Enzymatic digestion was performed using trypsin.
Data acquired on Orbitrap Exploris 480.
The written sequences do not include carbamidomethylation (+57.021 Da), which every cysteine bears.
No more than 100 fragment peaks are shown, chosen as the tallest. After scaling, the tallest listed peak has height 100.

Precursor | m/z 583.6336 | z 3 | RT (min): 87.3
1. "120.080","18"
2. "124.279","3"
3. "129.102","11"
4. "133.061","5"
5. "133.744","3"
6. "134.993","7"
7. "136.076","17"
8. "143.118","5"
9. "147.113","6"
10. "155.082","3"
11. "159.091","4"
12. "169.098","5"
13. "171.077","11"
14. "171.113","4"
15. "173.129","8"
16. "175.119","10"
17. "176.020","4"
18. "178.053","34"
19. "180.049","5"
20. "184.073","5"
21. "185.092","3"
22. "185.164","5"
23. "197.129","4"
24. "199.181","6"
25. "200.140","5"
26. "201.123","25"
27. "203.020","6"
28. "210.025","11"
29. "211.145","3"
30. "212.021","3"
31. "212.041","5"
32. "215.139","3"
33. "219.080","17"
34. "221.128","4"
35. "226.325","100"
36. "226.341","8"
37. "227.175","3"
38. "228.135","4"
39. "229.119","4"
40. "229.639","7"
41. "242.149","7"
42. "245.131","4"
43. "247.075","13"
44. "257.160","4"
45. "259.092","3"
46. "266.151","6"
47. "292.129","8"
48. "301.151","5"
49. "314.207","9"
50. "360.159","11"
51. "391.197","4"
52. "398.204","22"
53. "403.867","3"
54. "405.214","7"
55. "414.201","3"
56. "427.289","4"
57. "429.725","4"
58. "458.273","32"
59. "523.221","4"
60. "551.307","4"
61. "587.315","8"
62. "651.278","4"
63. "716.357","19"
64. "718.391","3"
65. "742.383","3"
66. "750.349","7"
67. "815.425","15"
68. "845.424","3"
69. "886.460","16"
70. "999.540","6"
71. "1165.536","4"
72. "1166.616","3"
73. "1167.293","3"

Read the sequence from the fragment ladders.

From precursor m/z 583.6336 and charge 3+, the neutral mass comes to 1747.879 Da.

y fragments, read from the C-terminus, starting with one water and one proton (19.018):
y1 175.119: +156.101 = R
y? 458.273: +283.154 = a gap that this step does not resolve
y? 587.315: +129.042 = E
y? 716.357: +129.042 = E
y? 815.425: +99.068 = V
y? 886.460: +71.035 = A
y? 999.540: +113.080 = L/I
How far from the last y ion to MH+? 749.35 = a gap that this step does not resolve

Stepping through the b ions from the N-terminus, beginning from a proton (1.007):
b2 247.075: +246.068 = a gap (could be D + M, in either order)
b3 360.159: +113.084 = L/I
b4 523.221: +163.062 = Y
b5 651.278: +128.057 = Q
b6 750.349: +99.071 = V

The steps fix {246.068}LYQVLAVEE{283.154}R, where a mass stands for residues that they leave open. I and L are not distinguished.

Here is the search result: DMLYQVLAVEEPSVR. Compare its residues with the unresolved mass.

The gap of 246.068 is DM, calculated 246.067.
The gap of 283.154 is PSV, calculated 283.153.
The whole peptide comes to 1747.881 Da, against 1747.879 measured.

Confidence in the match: firm
Explained peaks: 136.076 Y immonium; 175.119 y1; 219.080 a2; 221.128 y4-17(2+); 229.639 y4(2+); 247.075 b2; 257.160 y2-17; 360.159 b3; 391.197 int(YQV); 405.214 int(LYQ); 458.273 y4; 523.221 b4; 587.315 y5; 651.278 b5; 716.357 y6; 750.349 b6; 815.425 y7; 845.424 b7-18; 886.460 y8; 999.540 y9